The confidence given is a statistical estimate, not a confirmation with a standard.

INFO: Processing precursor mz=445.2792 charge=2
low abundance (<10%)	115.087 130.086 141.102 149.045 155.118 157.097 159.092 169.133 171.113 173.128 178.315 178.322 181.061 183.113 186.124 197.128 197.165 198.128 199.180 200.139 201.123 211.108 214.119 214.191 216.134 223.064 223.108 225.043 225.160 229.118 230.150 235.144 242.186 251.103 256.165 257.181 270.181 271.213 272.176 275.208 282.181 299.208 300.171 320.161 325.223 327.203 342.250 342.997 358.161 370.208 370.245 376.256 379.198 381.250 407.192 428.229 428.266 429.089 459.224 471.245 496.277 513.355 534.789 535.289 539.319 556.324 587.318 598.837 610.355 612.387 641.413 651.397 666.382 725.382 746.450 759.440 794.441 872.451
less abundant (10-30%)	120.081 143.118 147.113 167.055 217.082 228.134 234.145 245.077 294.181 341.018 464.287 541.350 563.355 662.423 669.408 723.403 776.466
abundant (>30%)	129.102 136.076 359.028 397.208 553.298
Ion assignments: F immonium (120.081), y1-H2O (129.102), y1-NH3 (130.086), y1 (147.113), a2 (200.139), b2-NH3 (211.108), b2 (228.134), y5²⁺ (282.181), y2 (294.181), a3 (299.208), b3 (327.203), y4 (464.287), y5 (563.355), y6 (662.423), y7-NH3 (759.440), y7 (776.466)
Candidate peptides:
1) LNVVGIFK (0.99)
Elemental formula: C43H72N10O10
Theoretical neutral mass: 888.5433 Da
Share of listed intensity explained: 25%
Cleavages seen: 6 of 7
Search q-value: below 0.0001
Order not shown by the fragments: G5-I6
Probably mixed in: KIWLAGLGVYSK/3 at m/z 445.60, with y2 (234.145), b2 (242.186), y3 (397.208), b3 (428.266), y4 (496.277), b4 (541.350), y5 (553.298), b5 (612.387), y6 (666.382), b6 (669.408), y7 (723.403), y8 (794.441)

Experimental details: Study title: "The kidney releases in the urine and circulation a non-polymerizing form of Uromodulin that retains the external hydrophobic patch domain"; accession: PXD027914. Experimental condition: organism: Homo sapiens; method: Orbitrap Fusion Lumos, trypsin digest, EThcD. Enzyme: trypsin. Precursor fragmentation: HCD.